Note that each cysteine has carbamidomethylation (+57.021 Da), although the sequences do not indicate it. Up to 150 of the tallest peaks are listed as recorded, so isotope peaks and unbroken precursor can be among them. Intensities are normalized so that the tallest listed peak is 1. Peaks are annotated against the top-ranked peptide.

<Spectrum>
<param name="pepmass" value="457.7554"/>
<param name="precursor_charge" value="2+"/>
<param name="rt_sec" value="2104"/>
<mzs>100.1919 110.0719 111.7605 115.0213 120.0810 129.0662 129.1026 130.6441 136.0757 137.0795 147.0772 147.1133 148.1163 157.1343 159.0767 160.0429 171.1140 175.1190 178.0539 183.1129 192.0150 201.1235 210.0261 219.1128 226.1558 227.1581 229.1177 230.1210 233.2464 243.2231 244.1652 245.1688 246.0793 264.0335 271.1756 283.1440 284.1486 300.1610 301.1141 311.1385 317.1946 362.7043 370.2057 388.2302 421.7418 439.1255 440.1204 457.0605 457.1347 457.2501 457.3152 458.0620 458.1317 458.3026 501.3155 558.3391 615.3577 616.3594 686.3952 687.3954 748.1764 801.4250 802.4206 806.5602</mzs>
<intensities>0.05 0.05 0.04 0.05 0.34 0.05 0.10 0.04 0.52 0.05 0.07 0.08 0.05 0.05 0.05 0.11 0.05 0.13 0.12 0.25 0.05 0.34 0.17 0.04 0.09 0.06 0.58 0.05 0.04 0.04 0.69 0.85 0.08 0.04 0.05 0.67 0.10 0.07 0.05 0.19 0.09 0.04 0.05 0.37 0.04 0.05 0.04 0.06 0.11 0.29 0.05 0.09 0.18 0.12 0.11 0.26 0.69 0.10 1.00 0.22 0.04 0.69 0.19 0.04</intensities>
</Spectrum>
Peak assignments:
175.1190	y1 +R
317.1946	y3 +AA
388.2302	y4 +A
501.3155	y5 +L
558.3391	y6 +G
615.3577	y7 +G
686.3952	y8 +A
801.4250	y9 +D
229.1177	b2 +LD
300.1610	b3 +A
201.1235	a2
129.0662	int. AG
171.1140	int. GL
301.1141	int. DAGG
230.1210	b2 13C
616.3594	y7 13C
687.3954	y8 13C
Best candidate: LDAGGLAAAR (confident)
Mods: none
Molecular formula: C38H67N13O13
Theoretical neutral mass: 913.4981 Da
Matched intensity: 43%
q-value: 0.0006
Observed mass: 913.496 Da
Order not shown by the fragments: none

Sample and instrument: The protease used was trypsin. Instrument used: Q Exactive. Fragmentation used: HCD.